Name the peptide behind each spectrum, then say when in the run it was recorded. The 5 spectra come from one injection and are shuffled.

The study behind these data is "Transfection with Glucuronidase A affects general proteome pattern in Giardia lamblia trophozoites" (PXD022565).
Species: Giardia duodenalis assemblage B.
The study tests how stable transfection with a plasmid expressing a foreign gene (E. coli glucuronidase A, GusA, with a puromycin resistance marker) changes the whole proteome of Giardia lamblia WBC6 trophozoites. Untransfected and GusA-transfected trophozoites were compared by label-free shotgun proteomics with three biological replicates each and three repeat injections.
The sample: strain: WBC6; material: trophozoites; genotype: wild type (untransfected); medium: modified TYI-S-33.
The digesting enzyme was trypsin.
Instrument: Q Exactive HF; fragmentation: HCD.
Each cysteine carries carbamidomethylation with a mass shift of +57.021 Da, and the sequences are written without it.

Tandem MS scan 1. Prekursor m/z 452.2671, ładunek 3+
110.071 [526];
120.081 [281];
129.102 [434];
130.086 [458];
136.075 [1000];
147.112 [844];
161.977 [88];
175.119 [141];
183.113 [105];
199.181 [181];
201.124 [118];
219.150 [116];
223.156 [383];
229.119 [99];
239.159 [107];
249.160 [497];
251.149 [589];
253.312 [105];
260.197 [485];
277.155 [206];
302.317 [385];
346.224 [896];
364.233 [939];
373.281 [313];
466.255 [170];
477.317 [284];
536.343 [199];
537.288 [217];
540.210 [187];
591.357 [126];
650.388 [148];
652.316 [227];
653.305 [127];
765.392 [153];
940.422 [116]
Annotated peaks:
110.071	imm. H
129.102	y1-18
130.086	y1-17
136.075	imm. Y
147.112	y1
223.156	a2
249.160	int(YL-28)
251.149	b2
260.197	y2
277.155	int(YL)
346.224	b3-18
364.233	b3
373.281	y3
477.317	b4
536.343	y4
591.357	b5
650.388	y5
Putative peptide: HILLNNNYLIK
Reliability: almost certain, 99%
RT: 35.3 min

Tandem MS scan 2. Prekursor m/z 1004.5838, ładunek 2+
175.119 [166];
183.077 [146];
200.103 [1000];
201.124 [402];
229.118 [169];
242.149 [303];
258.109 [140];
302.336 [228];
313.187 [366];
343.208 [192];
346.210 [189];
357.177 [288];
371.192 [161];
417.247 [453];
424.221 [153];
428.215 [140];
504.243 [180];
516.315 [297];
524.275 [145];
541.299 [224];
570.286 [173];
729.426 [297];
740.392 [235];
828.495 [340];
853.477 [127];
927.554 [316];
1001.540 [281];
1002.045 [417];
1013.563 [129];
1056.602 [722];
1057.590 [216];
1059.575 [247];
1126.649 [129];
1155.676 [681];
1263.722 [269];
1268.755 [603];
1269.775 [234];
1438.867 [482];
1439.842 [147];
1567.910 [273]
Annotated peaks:
183.077	b2-17
200.103	b2
201.124	int(VE-28)
229.118	int(VE)
242.149	int(QL)
258.109	int(QE)
313.187	b3
346.210	y3
371.192	int(LQE)
417.247	y4
424.221	b4-17
428.215	int(LQEG)
516.315	y5
570.286	b5
729.426	y7
740.392	b7
828.495	y8
853.477	b8
927.554	y9
1056.602	y10
1155.676	y11
1268.755	y12
1438.867	y14
1567.910	y15
Putative peptide: AQLQEGLLVEVVNVVAAQK
Reliability: highly likely, 90%
RT: 63.7 min

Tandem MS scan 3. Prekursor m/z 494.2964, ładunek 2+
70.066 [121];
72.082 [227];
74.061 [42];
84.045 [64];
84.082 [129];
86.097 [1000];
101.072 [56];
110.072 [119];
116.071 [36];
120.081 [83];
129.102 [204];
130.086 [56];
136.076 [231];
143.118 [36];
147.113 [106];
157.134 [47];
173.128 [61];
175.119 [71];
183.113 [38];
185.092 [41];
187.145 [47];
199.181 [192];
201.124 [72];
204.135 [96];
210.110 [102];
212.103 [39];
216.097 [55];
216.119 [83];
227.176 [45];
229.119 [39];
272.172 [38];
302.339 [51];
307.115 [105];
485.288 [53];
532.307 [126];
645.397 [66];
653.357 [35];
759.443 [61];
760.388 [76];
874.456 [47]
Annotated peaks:
74.061	imm. T
84.045	imm. Q-17
84.082	imm. K-17
86.097	imm. L/I
101.072	a1
129.102	y1-18
130.086	y1-17
147.113	y1
204.135	y2
212.103	b2-18
485.288	prec-18(2+)
532.307	y5
645.397	y6
653.357	b6-18
Putative peptide: QTLITNIGK
Reliability: almost certain, 99%
RT: 26.9 min

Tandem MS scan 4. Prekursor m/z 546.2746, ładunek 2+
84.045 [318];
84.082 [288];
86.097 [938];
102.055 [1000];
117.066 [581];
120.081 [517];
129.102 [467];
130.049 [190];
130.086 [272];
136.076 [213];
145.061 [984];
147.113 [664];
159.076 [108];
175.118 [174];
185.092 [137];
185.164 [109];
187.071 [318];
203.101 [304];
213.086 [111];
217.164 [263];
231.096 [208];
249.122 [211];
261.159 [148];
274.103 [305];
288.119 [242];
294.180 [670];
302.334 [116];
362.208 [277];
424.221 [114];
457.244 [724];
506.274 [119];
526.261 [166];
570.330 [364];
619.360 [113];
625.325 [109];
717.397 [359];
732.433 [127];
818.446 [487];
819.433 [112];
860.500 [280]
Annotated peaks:
84.045	imm. E-18
84.082	imm. K-17
86.097	imm. L/I
102.055	imm. E
117.066	a2
120.081	imm. F
129.102	y1-18
130.086	y1-17
136.076	imm. Y
145.061	b2
147.113	y1
159.076	int(GE-28)
187.071	int(GE)
203.101	int(ET-28)
213.086	int(ET-18)
231.096	int(ET)
249.122	int(TF)
261.159	int(FI)
274.103	b3
288.119	int(GET)
294.180	y2
362.208	int(TFI)
424.221	int(FIY)
457.244	y3
570.330	y4
717.397	y5
818.446	y6
Putative peptide: SGETFIYFK
Reliability: almost certain, 99%
RT: 38.0 min

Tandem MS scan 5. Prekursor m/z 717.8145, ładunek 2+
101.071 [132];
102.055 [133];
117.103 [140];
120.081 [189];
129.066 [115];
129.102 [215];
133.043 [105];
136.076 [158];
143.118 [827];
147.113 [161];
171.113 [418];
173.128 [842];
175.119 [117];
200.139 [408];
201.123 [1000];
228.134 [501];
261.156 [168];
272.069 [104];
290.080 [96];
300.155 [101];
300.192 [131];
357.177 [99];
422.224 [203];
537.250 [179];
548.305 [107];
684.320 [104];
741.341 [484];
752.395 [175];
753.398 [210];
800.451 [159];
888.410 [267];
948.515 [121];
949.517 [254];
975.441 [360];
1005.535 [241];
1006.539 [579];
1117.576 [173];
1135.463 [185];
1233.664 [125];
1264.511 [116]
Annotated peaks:
102.055	imm. E
120.081	imm. F
129.102	y1-18
133.043	imm. C(cam)
143.118	a2
147.113	y1
171.113	b2
300.155	b3
422.224	y4
537.250	y5
684.320	y6
741.341	y7
888.410	y8
975.441	y9
1135.463	y10
1264.511	y11
Putative peptide: GIECSFGFDSSTK
Reliability: almost certain, 99%
Likely co-fragmented peptide: TVVQGPVGFSSINK (2+), giving b2 201.123, y2 261.156, b3 300.192, y5 548.305, y7 752.395, y9 948.515, y10 1005.535
RT: 33.9 min